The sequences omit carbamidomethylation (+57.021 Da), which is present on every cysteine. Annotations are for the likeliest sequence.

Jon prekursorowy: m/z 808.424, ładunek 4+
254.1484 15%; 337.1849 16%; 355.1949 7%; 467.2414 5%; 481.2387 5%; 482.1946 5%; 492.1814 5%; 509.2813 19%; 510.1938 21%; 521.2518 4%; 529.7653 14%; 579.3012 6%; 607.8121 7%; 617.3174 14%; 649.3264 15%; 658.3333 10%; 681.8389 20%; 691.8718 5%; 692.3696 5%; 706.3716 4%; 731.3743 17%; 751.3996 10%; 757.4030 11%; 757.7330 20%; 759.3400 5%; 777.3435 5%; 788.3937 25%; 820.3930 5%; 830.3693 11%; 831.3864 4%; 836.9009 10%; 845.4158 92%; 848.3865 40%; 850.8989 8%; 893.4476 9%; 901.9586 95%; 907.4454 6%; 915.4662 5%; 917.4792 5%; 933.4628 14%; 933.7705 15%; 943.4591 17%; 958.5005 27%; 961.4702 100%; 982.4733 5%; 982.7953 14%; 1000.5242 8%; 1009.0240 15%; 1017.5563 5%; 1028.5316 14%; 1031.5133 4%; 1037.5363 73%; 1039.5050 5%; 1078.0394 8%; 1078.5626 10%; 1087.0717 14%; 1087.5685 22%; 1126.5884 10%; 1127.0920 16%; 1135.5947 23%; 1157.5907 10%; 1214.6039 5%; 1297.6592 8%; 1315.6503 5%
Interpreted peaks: y9 1017.5563; y9++ 509.2813; y11++ 617.3174; y12++ 681.8389; y13++ 731.3743; y14++ 788.3937; y15++ 845.4158; y16++ 901.9586; y17++ 958.5005; y18++ 1009.0240; y19++ 1037.5363; y20++ 1087.0717; y21++ 1135.5947; y21+++ 757.4030; b5 510.1938; b8 777.3435; b9 848.3865; b10 961.4702; b10++ 481.2387; b11++ 529.7653; b12 1157.5907; b12++ 579.3012; b13 1214.6039; b13++ 607.8121; b14 1315.6503; b14++ 658.3333; y9-NH3 1000.5242; y15-NH3++ 836.9009; y16-NH3++ 893.4476; y19-H2O++ 1028.5316; y20-NH3++ 1078.5626; y21-H2O++ 1126.5884; b5-H2O 492.1814; b8-H2O 759.3400; b9-H2O 830.3693; b10-H2O 943.4591; b14-H2O 1297.6592; b14-H2O++ 649.3264; a5 482.1946; a9 820.3930; int PVG 254.1484; int PVGT 355.1949; y21+++ 13C 757.7330; y20++ 13C 1087.5685; y21-H2O++ 13C 1127.0920
Suggested sequence: EGDAHPLGALPVGTLINNVESEPGRGAQYIR (99%)
Formula: C140H224N42O46
Theoretical neutral mass: 3229.6480 Da
Share of listed intensity explained: 86%
Backbone bonds with an ion: 15 of 30
Precursor neutral mass: 3229.667 Da
Stretches of unproven order: E1-H5, P6-G8, S21-E22, P23-R31

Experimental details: Organisms in this study: Homo sapiens and Mus musculus. The peptides come from proteins digested with trypsin. The mass spectrometer used for acquisition was Q Exactive.